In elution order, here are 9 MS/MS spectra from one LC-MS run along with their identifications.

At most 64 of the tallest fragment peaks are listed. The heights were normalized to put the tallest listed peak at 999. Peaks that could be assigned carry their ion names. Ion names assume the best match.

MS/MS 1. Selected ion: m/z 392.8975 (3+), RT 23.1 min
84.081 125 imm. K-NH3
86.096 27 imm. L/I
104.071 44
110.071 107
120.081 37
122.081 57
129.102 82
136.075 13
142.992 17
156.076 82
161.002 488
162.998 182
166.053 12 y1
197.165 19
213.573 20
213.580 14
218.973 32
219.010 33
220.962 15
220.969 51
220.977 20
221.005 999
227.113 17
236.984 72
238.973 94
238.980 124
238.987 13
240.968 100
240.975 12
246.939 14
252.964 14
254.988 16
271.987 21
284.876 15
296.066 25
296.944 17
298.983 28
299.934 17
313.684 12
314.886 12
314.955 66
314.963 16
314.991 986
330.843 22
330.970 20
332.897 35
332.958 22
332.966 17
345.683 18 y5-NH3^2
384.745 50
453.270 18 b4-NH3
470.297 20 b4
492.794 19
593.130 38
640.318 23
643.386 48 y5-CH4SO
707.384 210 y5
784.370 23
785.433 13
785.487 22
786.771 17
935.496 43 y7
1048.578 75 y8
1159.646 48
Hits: {"KIIDKRKEM(ox)": 0.90}

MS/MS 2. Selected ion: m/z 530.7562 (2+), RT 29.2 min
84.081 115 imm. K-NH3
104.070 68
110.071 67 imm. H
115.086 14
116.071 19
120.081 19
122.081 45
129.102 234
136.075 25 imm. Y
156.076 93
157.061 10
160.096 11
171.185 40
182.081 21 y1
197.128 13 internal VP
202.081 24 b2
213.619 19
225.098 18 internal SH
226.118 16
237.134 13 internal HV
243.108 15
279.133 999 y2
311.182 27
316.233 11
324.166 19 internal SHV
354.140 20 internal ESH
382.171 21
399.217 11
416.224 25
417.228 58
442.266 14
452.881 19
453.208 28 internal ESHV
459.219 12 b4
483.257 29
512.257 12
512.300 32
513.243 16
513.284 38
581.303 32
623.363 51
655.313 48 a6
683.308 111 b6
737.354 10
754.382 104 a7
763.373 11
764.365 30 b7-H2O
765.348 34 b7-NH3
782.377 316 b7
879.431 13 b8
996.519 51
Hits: {"SNKESHVPY": 0.99}

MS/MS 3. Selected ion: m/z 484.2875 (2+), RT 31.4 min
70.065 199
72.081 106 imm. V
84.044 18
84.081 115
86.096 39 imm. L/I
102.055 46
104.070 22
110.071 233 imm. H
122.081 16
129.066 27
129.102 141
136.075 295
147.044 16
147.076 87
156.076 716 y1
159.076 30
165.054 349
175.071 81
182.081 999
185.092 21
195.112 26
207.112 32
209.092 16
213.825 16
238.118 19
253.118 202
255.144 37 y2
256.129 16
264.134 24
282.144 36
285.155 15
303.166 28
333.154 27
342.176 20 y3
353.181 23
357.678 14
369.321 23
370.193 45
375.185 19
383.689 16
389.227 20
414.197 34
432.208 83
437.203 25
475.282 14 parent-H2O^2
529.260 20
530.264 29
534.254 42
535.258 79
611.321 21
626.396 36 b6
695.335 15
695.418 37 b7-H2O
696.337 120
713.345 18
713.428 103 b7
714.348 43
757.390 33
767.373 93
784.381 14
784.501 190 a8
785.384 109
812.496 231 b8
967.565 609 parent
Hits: {"VIRSAVSVH": 0.90}

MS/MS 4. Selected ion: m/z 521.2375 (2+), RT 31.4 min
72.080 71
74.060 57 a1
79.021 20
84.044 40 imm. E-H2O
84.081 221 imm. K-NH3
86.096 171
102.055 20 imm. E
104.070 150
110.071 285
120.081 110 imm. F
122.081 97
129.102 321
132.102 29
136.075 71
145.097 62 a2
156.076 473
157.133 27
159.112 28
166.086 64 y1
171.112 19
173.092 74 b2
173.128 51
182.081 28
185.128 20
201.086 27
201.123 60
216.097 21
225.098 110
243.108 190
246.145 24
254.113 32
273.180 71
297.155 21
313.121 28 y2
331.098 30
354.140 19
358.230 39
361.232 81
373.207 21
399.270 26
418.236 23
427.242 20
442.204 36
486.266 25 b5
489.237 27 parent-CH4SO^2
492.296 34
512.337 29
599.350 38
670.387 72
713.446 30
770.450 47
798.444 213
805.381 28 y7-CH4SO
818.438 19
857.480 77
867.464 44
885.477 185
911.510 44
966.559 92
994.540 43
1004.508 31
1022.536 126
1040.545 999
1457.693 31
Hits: {"TAKNANEM(ox)F": 0.90}

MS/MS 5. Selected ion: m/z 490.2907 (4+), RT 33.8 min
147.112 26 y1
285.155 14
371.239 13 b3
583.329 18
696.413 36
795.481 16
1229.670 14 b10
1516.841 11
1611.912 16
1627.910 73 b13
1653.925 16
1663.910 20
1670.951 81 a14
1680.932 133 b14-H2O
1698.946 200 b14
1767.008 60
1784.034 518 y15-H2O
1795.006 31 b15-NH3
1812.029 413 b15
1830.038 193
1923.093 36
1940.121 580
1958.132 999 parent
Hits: {"RTLLQARNFERNKAIK": 0.90}

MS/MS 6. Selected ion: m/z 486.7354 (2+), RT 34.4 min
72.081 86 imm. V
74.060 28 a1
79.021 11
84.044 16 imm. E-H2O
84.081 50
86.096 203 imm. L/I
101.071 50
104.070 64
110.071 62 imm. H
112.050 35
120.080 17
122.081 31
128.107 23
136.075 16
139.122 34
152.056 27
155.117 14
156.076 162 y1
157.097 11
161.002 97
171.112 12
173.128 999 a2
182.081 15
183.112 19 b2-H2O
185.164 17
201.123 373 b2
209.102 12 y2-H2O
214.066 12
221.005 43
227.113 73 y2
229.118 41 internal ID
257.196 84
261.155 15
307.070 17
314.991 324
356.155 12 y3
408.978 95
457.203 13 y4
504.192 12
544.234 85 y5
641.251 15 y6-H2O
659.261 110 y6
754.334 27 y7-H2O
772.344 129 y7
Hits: {"TVIDSTEAH": 0.99}

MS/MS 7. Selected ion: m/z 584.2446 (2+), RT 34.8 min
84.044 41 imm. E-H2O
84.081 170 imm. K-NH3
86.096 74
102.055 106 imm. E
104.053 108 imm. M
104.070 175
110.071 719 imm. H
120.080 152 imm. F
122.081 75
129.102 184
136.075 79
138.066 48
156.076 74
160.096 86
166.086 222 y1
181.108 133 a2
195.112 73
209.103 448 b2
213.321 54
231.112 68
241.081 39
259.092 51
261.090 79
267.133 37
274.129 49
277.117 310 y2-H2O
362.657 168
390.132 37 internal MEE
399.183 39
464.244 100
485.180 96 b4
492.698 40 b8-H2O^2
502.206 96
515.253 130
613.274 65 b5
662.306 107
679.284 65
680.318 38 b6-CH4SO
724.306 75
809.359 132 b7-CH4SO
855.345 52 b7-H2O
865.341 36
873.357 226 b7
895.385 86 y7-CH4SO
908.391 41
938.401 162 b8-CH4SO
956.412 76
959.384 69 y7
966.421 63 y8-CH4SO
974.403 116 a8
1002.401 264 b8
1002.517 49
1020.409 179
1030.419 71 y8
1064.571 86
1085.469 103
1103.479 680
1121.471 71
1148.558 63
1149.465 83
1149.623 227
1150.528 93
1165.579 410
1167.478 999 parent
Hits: {"HAM(ox)EKMEEF": 0.98}

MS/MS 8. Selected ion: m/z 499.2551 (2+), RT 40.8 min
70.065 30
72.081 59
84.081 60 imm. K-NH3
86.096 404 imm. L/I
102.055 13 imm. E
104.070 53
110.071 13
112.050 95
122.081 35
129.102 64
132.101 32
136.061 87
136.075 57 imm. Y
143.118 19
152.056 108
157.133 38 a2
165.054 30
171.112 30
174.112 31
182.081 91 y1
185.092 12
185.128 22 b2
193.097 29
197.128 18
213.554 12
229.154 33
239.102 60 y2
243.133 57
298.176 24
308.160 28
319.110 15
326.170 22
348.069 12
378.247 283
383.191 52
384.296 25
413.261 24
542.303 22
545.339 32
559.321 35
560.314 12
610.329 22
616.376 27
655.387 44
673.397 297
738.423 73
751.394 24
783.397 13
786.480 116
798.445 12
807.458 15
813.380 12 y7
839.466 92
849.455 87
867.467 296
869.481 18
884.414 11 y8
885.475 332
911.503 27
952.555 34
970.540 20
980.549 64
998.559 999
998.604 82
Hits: {"IAKLM(ox)GEGY": 0.90}

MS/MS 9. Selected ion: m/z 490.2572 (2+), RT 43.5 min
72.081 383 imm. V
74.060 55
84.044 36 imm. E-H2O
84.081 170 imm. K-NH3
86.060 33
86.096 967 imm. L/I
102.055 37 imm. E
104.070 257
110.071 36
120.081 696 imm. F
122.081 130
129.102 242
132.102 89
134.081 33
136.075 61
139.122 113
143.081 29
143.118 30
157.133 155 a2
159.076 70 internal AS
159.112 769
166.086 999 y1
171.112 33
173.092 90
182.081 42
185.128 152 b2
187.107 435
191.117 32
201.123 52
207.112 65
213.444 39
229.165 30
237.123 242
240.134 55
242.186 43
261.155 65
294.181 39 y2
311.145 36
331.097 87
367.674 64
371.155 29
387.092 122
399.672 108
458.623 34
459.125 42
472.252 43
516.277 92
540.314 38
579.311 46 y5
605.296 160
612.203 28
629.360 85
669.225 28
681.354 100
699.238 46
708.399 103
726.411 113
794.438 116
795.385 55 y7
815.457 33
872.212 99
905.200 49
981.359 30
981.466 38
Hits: {"IASEGVEKF": 0.85, "another sequence or form": 0.15}

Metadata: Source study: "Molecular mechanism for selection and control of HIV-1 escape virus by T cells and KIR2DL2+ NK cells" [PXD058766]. Species in the dataset: Homo sapiens and Human immunodeficiency virus 1. The study examines how HLA-C*12:02-restricted CD8+ T cells select an HIV-1 Pol escape mutant (PolV472A) and how KIR2DL2+ NK cells recognise cells infected with it. HLA class I immunopeptidomes were profiled from CD4.221-C*12:02 cells infected with wild-type NL4-3 or the PolV472A mutant virus, each sample split into odd and even HPLC fraction pools. Sample conditions: strain: CD4.221-C*12:02; material: B lymphoblastoid cells; treatment: HIV-1 NL4-3 infection; genotype: virus wild type; time: 3 days post infection; extract: HLA class I peptides (W6/32 immunoprecipitation); fraction: even fraction pool. The spectra come from peptides that were not subjected to protease digestion. Run on Q Exactive HF.